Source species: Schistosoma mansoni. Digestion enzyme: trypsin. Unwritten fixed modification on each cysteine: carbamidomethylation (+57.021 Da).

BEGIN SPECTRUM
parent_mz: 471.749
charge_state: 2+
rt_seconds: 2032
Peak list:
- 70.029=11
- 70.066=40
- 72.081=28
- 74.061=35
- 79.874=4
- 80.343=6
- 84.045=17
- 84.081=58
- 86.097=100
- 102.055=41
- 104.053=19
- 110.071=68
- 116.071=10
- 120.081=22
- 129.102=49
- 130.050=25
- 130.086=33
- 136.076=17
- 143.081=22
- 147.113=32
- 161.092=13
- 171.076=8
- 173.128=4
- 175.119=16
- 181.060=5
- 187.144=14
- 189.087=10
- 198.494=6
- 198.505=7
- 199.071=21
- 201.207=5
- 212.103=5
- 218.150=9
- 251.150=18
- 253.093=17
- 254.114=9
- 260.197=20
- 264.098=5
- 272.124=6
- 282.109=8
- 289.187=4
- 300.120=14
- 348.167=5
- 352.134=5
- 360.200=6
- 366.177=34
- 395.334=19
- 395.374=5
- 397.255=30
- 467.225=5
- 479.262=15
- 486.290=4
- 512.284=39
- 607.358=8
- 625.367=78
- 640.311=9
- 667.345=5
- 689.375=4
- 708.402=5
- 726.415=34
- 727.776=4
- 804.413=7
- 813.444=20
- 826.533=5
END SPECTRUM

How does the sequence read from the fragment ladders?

The precursor appears at m/z 471.749 with charge 2+; its neutral mass is 941.483 Da.

Start at 19.018 (water plus a proton) and follow the y series from the C-terminus:
y1 147.113: +128.095 = K
y2 260.197: +113.084 = L/I
y3 397.255: +137.058 = H
y4 512.284: +115.029 = D
y5 625.367: +113.083 = L/I
y6 726.415: +101.048 = T
y7 813.444: +87.029 = S
MH+ - last y ion: 129.05 = perhaps E

These singly charged ions give only part of the sequence: {129.05}STLDHLK. Each L may be isoleucine.

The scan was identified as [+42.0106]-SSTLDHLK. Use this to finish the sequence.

[+42.0106]-S weighs 129.043, for the gap of 129.05.
Whole peptide: calculated 941.482 Da, measured 941.483.

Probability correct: 0.99
Fragment annotation: 74.061 -> immonium T; 84.081 -> immonium K-NH3; 86.097 -> immonium L/I; 102.055 -> a1; 110.071 -> immonium H; 129.102 -> y1-H2O; 130.050 -> b1; 130.086 -> y1-NH3; 147.113 -> y1; 189.087 -> a2; 199.071 -> b2-H2O; 251.150 -> internal HL; 253.093 -> internal DH; 260.197 -> y2; 300.120 -> b3-H2O; 366.177 -> internal LDH; 397.255 -> y3; 467.225 -> internal TLDH; 479.262 -> internal LDHL; 512.284 -> y4; 607.358 -> y5-H2O; 625.367 -> y5; 708.402 -> y6-H2O; 726.415 -> y6; 813.444 -> y7